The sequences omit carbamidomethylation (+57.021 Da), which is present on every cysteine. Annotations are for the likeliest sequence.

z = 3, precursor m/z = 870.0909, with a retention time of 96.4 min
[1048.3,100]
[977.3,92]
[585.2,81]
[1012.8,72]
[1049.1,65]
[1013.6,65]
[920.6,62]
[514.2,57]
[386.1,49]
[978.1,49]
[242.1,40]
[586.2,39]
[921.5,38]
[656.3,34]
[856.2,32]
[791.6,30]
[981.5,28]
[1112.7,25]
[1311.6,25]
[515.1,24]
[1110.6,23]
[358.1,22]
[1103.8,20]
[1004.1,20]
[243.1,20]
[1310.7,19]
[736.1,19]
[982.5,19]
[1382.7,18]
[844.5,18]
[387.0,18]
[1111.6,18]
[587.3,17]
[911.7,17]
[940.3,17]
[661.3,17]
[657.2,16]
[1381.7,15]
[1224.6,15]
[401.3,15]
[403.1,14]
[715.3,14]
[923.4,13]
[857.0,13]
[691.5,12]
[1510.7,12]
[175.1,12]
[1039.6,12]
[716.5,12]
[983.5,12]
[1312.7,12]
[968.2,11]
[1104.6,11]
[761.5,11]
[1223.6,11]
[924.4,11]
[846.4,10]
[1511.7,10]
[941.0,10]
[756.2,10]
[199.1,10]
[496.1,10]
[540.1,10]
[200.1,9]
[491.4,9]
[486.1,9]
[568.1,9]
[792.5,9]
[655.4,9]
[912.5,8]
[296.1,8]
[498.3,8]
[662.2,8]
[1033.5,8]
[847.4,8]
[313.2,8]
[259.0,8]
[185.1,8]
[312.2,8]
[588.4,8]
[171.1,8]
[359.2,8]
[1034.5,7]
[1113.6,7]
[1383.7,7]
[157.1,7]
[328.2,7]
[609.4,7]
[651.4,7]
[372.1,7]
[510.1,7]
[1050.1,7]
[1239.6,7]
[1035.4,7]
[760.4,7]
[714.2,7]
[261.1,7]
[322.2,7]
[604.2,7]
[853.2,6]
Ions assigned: 175.1 y1; 401.3 y3; 715.3 y6; 844.5 y7; 981.5 y8; 491.4 y8^2+; 1110.6 y9; 1223.6 y10; 1310.7 y11; 1381.7 y12; 691.5 y12^2+; 1510.7 y13; 756.2 y13^2+; 791.6 y14^2+; 856.2 y15^2+; 920.6 y16^2+; 977.3 y17^2+; 1012.8 y18^2+; 1048.3 y19^2+; 1103.8 y20^2+; 736.1 y20^3+; 1224.6 y22^2+; 403.1 b3; 514.2 b4; 585.2 b5; 656.3 b6; 157.1 y1-18; 496.1 b4-18; 568.1 b5-17; 486.1 a4; 515.1 b4 isotope; 586.2 b5 isotope; 657.2 b6 isotope; 982.5 y8 isotope; 1111.6 y9 isotope; 1511.7 y13 isotope
Candidates:
  CELQ(-nh3)AALEEAEASLEHEEGKILR - 35%
  CEIQ(-nh3)AALEEAEASLEHEEGKILR - 35%
The sequence fits with Ile and with Leu.
Measured neutral mass: 2607.251 Da

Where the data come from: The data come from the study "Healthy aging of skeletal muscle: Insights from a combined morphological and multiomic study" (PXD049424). The sample analysed here came from Homo sapiens. Recorded for this sample: material: skeletal muscle biopsy; clinical group: healthy (no neuromuscular disorder); extract: whole tissue protein lysate, tryptic digest. The enzyme used for digestion was trypsin. Data were collected with HCD fragmentation on Orbitrap Fusion Lumos. Expect fragment mass errors of up to 0.5 m/z.